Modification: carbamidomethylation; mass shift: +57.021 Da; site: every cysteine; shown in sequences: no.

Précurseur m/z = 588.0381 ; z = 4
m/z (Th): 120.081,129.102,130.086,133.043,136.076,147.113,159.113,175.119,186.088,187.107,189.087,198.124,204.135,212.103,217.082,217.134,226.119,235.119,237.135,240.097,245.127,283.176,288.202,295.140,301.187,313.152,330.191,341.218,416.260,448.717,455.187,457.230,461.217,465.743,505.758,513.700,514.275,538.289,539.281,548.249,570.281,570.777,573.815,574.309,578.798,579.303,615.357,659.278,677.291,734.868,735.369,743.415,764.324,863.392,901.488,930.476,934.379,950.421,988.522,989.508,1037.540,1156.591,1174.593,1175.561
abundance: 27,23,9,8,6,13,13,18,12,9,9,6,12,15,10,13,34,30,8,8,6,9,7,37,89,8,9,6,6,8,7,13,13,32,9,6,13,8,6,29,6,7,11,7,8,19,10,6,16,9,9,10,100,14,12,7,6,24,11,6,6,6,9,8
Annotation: 147.113 [y1 +K] | 204.135 [y2 +G] | 301.187 [y3 +P] | 461.217 [y4 +C] | 548.249 [y5 +S] | 677.291 [y6 +E] | 764.324 [y7 +S] | 863.392 [y8 +V] | 950.421 [y9 +S] | 235.119 [b2 +HP] | 930.476 [b8] | 465.743 [b8++] | 514.275 [b9++ +P] | 1174.593 [b10 +F] | 129.102 [y1-H2O] | 130.086 [y1-NH3] | 187.107 [y2-NH3] | 283.176 [y3-H2O] | 659.278 [y6-H2O] | 330.191 [b3-H2O] | 457.230 [b8-NH3++] | 505.758 [b9-NH3++] | 1156.591 [b10-H2O] | 578.798 [b10-H2O++] | 734.868 [b13-H2O++] | 735.369 [b13-NH3++] | 189.087 [int. SE-CO] | 198.124 [int. QP-CO] | 217.082 [int. SE] | 217.134 [int. PF-CO] | 226.119 [int. QP] | 245.127 [int. PF] | 295.140 [int. PQS-H2O] | 313.152 [int. PQS] | 455.187 [int. PDNQ] | 120.081 [immonium F] | 133.043 [immonium C(cam)]
Sequences that fit:
#1 HPLKPDNQPFPQSVSESCPGK (prob. 99%)
PTMs: only the fixed ones
Mass error: +0.6 ppm
Matched intensity: 73%
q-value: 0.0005
Protein match: Histidine-rich glycoprotein (HRG, P04196)
Species: Homo sapiens
Precursor neutral mass: 2348.123 Da
Order not shown by the fragments: H1-P2, L3-Q8, P11-Q12

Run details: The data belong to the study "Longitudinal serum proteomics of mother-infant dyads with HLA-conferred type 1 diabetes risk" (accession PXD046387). Sample species: Homo sapiens. Experimental condition: material: cord blood serum; clinical group: HLA-conferred type 1 diabetes risk; time: birth. Cleaved with trypsin. The spectra come from Q Exactive HF, and fragmentation was by HCD.